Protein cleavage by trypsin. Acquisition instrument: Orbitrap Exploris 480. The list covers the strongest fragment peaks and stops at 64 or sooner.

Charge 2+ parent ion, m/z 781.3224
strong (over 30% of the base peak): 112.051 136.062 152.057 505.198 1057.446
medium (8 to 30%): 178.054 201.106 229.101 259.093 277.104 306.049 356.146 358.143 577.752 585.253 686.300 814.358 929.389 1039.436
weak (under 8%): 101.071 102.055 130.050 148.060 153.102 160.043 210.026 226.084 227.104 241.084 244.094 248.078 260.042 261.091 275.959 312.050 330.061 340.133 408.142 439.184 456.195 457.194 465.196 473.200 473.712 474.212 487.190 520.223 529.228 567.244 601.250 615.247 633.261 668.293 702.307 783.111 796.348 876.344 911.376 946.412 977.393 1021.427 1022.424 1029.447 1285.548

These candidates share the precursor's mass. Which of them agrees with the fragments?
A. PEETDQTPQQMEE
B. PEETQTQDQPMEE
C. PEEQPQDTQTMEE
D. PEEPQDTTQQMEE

Candidate B: PEETQTQDQPMEE.

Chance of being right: 99%
Assignments: y1 = 148.060, y2 = 277.104, y3 = 408.142, y4 = 505.198, y5 = 633.261, y7 = 876.344, y8 = 977.393, b2 = 227.104, b3 = 356.146, b4 = 457.194, b5 = 585.253, b6 = 686.300, b7 = 814.358, b8 = 929.389, b9 = 1057.446, b11 = 1285.548, y1-H2O = 130.050, y2-H2O = 259.093, y4-H2O = 487.190, y5-H2O = 615.247, b4-H2O = 439.184, b5-H2O = 567.244, b6-H2O = 668.293, b7-H2O = 796.348, b8-H2O = 911.376, b9-H2O = 1039.436, a9 = 1029.447, internal PM-CO = 201.106, internal PM = 229.101, internal QD = 244.094, internal ME = 261.091, internal PME-H2O = 340.133, internal PME = 358.143, internal QTQD = 473.200, imm Q = 101.071, imm E = 102.055